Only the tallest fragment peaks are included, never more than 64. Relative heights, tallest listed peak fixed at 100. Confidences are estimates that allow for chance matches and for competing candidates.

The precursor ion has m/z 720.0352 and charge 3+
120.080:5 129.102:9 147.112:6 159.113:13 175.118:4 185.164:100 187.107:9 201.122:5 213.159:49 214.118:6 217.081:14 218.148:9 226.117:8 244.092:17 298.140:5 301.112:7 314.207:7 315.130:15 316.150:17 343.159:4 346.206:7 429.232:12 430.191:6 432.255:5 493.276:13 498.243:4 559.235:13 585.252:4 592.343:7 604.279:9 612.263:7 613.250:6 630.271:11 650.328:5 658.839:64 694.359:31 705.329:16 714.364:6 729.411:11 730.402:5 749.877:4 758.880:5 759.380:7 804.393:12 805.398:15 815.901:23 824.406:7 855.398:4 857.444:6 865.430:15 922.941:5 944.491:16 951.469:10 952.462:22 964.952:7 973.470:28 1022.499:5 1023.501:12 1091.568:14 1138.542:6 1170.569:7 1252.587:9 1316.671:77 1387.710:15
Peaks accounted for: y1 147.112 | y2 218.148 | y3 346.206 | y4 493.276 | y5 592.343 | y6 729.411 | y8 944.491 | y9 1091.568 | y11 1316.671 | y11²⁺ 658.839 | y12 1387.710 | y12²⁺ 694.359 | y13²⁺ 758.880 | y14²⁺ 815.901 | y15²⁺ 865.430 | y16²⁺ 922.941 | y17²⁺ 973.470 | b2 213.159 | b3 314.207 | b4 429.232 | y1-H2O 129.102 | y2-NH3 201.122 | y11-NH3²⁺ 650.328 | y13-H2O²⁺ 749.877 | y17-NH3²⁺ 964.952 | b8-H2O 824.406 | a2 185.164 | parent-NH3³⁺ 714.364 | VN internal 214.118 | TD internal 217.081 | PQ internal 226.117 | NE internal 244.092 | EAP internal 298.140 | NEA internal 315.130 | VTD internal 316.150 | VNE internal 343.159 | TDVN internal 430.191 | immonium F 120.080 | y13²⁺+i 759.380
Proposed sequence: IVTDVNEAPQFSQHVFQAK
ID confidence: near certain, 99%
Could also be: none in contention
Modifications: none
Taxon: Homo sapiens
Precursor neutral mass: 2157.084 Da
Cleavage: one end was not made by the enzyme

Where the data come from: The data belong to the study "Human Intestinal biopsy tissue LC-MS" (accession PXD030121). Sample from Homo sapiens. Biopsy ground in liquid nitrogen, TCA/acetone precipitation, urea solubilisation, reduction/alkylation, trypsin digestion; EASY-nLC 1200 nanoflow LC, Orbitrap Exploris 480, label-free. Recorded for this sample: material: colon biopsy tissue; clinical group: severe ulcerative colitis; treatment: none (no infliximab history). The peptides result from digestion with trypsin. For these measurements the instrument was Orbitrap Exploris 480 and fragmentation was done by HCD.